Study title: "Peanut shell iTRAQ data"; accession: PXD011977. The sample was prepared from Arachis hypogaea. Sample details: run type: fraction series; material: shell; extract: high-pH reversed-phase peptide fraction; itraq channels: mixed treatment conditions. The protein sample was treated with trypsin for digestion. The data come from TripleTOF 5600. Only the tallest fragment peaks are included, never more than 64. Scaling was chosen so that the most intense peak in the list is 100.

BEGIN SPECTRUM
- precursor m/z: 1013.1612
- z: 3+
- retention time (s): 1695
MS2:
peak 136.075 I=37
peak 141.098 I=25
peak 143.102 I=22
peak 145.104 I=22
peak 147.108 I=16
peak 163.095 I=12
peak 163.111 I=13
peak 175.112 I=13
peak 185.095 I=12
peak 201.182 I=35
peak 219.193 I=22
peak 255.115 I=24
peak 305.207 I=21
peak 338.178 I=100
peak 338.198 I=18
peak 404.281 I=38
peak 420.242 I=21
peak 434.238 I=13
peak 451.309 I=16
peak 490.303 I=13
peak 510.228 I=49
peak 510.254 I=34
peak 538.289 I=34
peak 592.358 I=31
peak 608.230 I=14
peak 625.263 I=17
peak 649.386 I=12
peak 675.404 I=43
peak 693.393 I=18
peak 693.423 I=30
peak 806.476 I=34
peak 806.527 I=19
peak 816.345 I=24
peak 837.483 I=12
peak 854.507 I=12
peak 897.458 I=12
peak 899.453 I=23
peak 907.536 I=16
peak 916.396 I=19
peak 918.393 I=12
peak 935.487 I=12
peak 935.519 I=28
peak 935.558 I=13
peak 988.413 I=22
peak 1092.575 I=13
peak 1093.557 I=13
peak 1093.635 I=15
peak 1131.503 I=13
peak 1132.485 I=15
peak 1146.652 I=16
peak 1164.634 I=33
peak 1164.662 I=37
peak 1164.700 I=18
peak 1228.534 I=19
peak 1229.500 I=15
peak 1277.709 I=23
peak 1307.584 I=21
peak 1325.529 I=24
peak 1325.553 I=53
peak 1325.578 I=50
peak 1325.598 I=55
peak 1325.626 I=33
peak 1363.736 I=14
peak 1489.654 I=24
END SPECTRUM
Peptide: (+304.21)-VSTTIETGALGQSYPPSQGSFN(+0.98)GDYR (fairly confident)
Monoisotopic mass: 3036.4619 Da
Share of listed intensity explained: 39%
Backbone bonds with an ion: 13 of 25
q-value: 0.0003
Source protein: glucan endo-1,3-beta-D-glucosidase (Ahy_B06g080309, A0A444YHM1)
Position in protein: 160-185
Annotation: {"y2": 338.178, "y4": 510.228, "y5": 625.263, "y8": 916.396, "y11": 1228.534, "y12": 1325.578, "b1": 404.281, "b3": 592.358, "b4": 693.393, "b5": 806.476, "b6": 935.519, "b9": 1164.634, "b10": 1277.709, "y5-NH3": 608.230, "y12-H2O": 1307.584, "b4-H2O": 675.404, "b9-H2O": 1146.652, "a6": 907.536, "immonium Y": 136.075}